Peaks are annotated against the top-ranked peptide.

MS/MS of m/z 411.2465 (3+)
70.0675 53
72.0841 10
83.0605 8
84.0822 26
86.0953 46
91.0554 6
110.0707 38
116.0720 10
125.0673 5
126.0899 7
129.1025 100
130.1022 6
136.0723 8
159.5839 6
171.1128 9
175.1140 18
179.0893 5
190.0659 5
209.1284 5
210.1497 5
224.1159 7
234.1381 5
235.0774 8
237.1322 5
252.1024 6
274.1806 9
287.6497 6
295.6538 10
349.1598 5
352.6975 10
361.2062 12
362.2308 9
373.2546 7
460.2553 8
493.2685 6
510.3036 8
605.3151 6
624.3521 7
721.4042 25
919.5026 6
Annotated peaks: 373.2546 -> y3; 624.3521 -> y5; 721.4042 -> y6; 361.2062 -> y6++; 919.5026 -> y8; 460.2553 -> y8++; 224.1159 -> int(NH-CO); 237.1322 -> int(HV); 252.1024 -> int(NH); 349.1598 -> int(PNH); 84.0822 -> imm K-NH3; 86.0953 -> imm L/I; 110.0707 -> imm H
Proposed peptide: IAKPTPNHVVR
Match probability: 0.99
Other contenders: none
PTMs: none | Intensity explained: 37% | Bonds covered: 4 of 10 | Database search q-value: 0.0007 | Taxon: Apis mellifera | Neutral mass: 1230.718 Da | Termini: one end was not made by the enzyme | Residues the ladder does not order: I1-K3, P4-T5, N7-H8, V9-R11

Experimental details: In terms of species, the sample is from Apis mellifera. The proteins had been digested by trypsin.